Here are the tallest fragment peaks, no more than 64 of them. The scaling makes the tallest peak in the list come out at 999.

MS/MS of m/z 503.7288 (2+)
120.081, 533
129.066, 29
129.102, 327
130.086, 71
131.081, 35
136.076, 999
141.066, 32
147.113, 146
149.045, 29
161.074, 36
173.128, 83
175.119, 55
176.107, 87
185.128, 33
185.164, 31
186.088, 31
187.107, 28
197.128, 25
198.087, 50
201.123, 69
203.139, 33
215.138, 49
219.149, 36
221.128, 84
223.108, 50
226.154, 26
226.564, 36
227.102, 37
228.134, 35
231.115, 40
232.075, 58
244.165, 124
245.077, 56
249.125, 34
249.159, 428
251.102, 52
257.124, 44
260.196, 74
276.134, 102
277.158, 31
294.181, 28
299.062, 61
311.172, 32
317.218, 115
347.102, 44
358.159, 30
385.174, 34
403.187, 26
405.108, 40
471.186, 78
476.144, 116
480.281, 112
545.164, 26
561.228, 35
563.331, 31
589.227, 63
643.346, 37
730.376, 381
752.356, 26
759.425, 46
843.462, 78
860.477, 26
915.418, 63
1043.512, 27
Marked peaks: y(2)-H2O at 185.128 | y(2) at 203.139 | b(2) at 232.075 | b(3) at 347.102 | b(4) at 476.144 | b(5) at 589.227
Interpretation: AC(+57.02)DEIQSIA
Confidence in the match: medium

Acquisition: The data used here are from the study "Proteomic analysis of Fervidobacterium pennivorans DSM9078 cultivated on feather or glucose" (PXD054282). The specimen is from Fervidobacterium pennivorans DSM 9078. Sample details: strain: DSM 9078; genome: CP003260. The sample was digested using trypsin. Source instrument: Orbitrap Exploris 480.